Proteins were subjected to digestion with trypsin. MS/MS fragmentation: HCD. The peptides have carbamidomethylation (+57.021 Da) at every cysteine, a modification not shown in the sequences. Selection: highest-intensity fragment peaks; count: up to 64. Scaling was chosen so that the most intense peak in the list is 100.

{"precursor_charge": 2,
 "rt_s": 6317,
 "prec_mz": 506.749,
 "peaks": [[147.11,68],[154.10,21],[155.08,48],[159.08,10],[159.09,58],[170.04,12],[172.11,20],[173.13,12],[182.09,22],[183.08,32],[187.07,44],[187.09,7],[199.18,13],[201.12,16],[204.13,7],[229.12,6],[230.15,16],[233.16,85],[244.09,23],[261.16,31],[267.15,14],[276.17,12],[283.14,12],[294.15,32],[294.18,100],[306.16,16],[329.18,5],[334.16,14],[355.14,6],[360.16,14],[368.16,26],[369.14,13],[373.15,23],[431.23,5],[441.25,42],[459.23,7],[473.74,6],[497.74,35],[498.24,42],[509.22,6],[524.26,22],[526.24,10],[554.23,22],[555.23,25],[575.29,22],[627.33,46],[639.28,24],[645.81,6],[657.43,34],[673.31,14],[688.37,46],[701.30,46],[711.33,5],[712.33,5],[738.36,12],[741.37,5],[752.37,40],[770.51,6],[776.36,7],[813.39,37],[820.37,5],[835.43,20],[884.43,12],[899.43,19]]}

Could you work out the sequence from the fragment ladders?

With m/z 506.749 and charge 2+, the precursor has a neutral mass of 1011.483 Da.

Reading from the C-terminal end, the y series starts at water plus a proton (19.018):
y1 147.11: +128.09 = K
y2 294.18: +147.07 = F
y3 441.25: +147.07 = F
y4 627.33: +186.08 = W
y? 813.39: +186.06 = possibly W, or A + D, or E + G (order not shown)
y? 884.43: +71.04 = A
Remaining mass between the last y ion and MH+: 128.06 = Q

These singly charged ions give only part of the sequence: QA[186.06]WFFK.

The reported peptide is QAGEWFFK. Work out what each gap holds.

186.06: GE, 186.064 by calculation
Peptide mass: 1011.481 Da (calculated).

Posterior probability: 0.99
Marked peaks: 147.11 [y1], 159.08 [internal GE-CO], 159.09 [imm W], 172.11 [a2], 182.09 [b2-H2O], 183.08 [b2-NH3], 187.07 [internal GE], 276.17 [y2-H2O], 294.18 [y2], 306.16 [internal WF-CO], 334.16 [internal WF], 355.14 [internal GEW-H2O], 368.16 [b4-H2O], 369.14 [b4-NH3], 373.15 [internal GEW], 441.25 [y3], 497.74 [parent-H2O^2+], 498.24 [parent-H2O^2+ 13C], 554.23 [b5-H2O], 627.33 [y4], 701.30 [b6-H2O], 738.36 [y5-H2O], 813.39 [y6], 884.43 [y7]
Likely co-fragmented peptide: IFLDMVM(+15.99)K/2 at m/z 506.76, with 261.16 [b2], 294.15 [y2], 524.26 [y4], 639.28 [y5], 752.37 [y6], 899.43 [y7]